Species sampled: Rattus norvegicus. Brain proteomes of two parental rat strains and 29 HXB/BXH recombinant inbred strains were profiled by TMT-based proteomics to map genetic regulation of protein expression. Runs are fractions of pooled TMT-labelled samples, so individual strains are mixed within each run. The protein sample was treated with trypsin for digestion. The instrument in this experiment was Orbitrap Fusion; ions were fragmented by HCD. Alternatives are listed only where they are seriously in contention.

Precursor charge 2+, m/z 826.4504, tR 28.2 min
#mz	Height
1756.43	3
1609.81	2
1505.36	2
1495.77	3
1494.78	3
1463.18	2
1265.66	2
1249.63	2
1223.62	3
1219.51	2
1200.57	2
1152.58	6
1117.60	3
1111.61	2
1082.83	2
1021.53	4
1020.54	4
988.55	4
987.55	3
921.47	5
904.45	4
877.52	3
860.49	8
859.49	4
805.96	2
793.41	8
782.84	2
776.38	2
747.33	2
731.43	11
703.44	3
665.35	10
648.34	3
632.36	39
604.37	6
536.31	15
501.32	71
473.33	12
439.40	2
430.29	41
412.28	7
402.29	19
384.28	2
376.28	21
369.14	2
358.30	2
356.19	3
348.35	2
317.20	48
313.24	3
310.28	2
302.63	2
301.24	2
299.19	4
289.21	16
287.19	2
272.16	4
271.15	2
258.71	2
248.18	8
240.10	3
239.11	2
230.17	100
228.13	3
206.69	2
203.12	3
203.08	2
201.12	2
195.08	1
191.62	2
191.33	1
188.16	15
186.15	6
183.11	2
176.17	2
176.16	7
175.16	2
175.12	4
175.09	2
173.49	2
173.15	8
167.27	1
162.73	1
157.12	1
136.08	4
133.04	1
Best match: (+229.16)-SLAMVQQEC(+57.02)K(+229.16) - very high
Modifications: a TMT 6/10/11-plex tag on the N-terminus, carbamidomethylation on C9 and a TMT 6/10/11-plex tag on K10; Chemical formula: C64[13C]8H124N16[15N]2O21S2; Monoisotopic mass: 1650.8839 Da; Mass error: +1.4 ppm; Matched intensity: 73%; Backbone bonds with an ion: 9 of 9; Order taken from the database: none
Ions assigned:
  376.28 y(1)
  536.31 y(2)
  665.35 y(3)
  793.41 y(4)
  921.47 y(5)
  1020.54 y(6)
  317.20 b(1)
  430.29 b(2)
  501.32 b(3)
  632.36 b(4)
  731.43 b(5)
  859.49 b(6)
  987.55 b(7)
  776.38 y(4)-NH3
  904.45 y(5)-NH3
  412.28 b(2)-H2O
  289.21 a(1)
  402.29 a(2)
  473.33 a(3)
  604.37 a(4)
  703.44 a(5)
  175.09 int. AM-CO
  203.08 int. AM
  228.13 int. VQ
  356.19 int. VQQ
  133.04 immonium C(cam)
  230.17 whole tag
  1021.53 y(6) M+1